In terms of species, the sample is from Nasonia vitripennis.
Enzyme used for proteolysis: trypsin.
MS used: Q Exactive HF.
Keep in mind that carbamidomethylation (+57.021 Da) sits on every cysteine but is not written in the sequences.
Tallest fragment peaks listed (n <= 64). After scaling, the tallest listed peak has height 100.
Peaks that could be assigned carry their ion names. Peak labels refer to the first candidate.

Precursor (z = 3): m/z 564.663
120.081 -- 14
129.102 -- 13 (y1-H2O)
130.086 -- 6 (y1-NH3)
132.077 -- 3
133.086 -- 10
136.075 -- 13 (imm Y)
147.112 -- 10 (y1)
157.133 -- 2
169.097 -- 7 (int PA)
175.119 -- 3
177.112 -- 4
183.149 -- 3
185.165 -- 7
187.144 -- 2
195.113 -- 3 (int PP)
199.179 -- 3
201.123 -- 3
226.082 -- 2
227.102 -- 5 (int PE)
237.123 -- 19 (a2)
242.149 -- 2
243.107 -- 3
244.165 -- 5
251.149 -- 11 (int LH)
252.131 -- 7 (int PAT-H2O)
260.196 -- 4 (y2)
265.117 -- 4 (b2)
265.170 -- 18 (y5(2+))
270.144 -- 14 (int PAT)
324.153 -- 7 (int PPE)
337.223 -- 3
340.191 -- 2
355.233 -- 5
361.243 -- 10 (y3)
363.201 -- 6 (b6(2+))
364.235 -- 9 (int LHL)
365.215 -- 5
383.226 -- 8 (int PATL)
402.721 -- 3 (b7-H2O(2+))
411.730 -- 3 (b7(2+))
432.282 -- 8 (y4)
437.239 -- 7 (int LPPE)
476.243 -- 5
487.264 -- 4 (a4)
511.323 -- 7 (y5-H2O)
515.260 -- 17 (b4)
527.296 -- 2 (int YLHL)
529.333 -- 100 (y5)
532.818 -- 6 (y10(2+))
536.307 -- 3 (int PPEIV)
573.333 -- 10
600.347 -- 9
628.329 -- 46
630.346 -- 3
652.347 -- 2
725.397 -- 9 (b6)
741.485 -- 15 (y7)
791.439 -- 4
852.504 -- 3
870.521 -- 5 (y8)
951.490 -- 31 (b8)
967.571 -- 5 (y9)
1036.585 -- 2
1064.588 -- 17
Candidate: TYLHLPPEIVPATLK - 99%
Chemical formula: C81H130N18O21
Theoretical neutral mass: 1690.9658 Da
Explained intensity: 69%
Backbone bonds with an ion: 11 of 14
Protein match: Plectin/eS10 N-terminal domain-containing protein (100117021, A0A7M7LIT0)
Residues: 79-93
Species: Nasonia vitripennis
Precursor neutral mass: 1690.967 Da